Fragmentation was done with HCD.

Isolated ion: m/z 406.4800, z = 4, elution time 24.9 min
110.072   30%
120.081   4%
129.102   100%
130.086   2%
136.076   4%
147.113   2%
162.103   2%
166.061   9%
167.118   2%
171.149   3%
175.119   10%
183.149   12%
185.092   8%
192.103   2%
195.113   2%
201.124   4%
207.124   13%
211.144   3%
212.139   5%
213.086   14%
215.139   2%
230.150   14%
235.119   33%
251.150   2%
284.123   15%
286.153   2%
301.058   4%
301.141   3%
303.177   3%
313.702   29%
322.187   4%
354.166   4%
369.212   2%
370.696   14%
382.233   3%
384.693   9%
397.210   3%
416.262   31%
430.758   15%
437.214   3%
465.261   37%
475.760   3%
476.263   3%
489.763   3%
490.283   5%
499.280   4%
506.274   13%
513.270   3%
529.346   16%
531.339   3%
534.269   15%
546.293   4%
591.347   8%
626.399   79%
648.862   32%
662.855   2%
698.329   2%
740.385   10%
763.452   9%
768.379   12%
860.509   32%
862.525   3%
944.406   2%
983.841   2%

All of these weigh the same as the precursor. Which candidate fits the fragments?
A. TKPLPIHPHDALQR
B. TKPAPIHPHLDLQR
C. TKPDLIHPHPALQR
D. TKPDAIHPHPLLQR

The peptide is TKPDAIHPHPLLQR (D). How many b and y ions does each candidate match? 6 for A, 7 for B, 7 for C and 15 for D.

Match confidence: 0.90
Matched peaks:
* 626.399 = y5
* 465.261 = y12^3
* 235.119 = internal HP
* 648.862 = y11^2
* 860.509 = y7
* 416.262 = y3
* 110.072 = imm. H
* 313.702 = y5^2
* 529.346 = y4
* 430.758 = y7^2
* 284.123 = internal PDA
* 534.269 = internal PDAIH
* 213.086 = internal PD
* 230.150 = b2
* 207.124 = internal HP-CO
* 183.149 = internal PL-CO
* 175.119 = y1
* 763.452 = y6
* 591.347 = y10^2
* 185.092 = internal PD-CO
* 212.139 = b2-H2O
* 322.187 = internal AIH
* 211.144 = internal PL
* 397.210 = internal PDAI
* 382.233 = y6^2
* 303.177 = y2
* 437.214 = internal DAIH
* 513.270 = b5
* 286.153 = y2-NH3
* 251.150 = internal IH